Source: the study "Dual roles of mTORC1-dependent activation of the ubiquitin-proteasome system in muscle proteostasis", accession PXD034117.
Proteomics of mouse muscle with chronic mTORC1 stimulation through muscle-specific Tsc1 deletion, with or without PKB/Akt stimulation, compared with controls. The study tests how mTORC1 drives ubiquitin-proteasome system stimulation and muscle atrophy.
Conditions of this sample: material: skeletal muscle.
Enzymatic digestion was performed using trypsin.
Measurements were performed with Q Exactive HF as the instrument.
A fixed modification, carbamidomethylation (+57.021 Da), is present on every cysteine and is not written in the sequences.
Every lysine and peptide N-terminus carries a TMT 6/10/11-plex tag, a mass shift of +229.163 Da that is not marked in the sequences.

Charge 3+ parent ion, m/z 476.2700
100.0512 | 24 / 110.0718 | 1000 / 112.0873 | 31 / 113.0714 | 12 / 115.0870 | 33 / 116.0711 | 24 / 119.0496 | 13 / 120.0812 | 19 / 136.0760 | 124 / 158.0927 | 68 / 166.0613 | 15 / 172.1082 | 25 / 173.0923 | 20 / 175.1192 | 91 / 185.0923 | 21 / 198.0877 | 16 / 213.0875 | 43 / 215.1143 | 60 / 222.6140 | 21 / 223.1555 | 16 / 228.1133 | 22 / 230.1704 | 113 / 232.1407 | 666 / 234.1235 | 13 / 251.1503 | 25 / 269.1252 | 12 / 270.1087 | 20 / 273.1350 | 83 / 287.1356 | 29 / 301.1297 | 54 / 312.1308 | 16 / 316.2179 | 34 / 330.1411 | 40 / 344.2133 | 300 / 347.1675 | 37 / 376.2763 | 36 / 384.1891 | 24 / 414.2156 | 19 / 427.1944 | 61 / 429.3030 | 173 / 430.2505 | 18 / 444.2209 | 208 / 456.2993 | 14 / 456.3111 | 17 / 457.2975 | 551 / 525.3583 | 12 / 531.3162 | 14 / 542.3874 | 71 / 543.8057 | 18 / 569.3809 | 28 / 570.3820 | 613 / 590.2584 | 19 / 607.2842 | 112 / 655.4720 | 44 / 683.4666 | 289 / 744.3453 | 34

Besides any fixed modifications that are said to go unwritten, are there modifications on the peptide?
No, there is none to report.

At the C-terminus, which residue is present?
R, arginine.

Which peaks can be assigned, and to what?
110.0718 = immonium H; 112.0873 = immonium R-17; 136.0760 = immonium Y; 158.0927 = y1-17; 175.1192 = y1; 185.0923 = int. PD-28; 213.0875 = int. PD; 215.1143 = y2-17; 222.6140 = y4^2+; 223.1555 = int. LH-28; 230.1704 = tag ion; 232.1407 = y2; 251.1503 = int. LH; 270.1087 = int. PDG; 273.1350 = int. HY-28; 301.1297 = int. HY; 316.2179 = a1; 330.1411 = y3-17; 344.2133 = b1; 347.1675 = y3; 414.2156 = int. LHY; 427.1944 = y4-17; 429.3030 = a2; 444.2209 = y4; 457.2975 = b2; 542.3874 = a3; 570.3820 = b3; 590.2584 = y5-17; 607.2842 = y5; 655.4720 = a4; 683.4666 = b4; 744.3453 = y6

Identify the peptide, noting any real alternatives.
NLLLHYPDGR
Estimated confidence: 0.90

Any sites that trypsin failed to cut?
No, none.

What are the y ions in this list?
y1, y2, y3, y4, y5 and y6.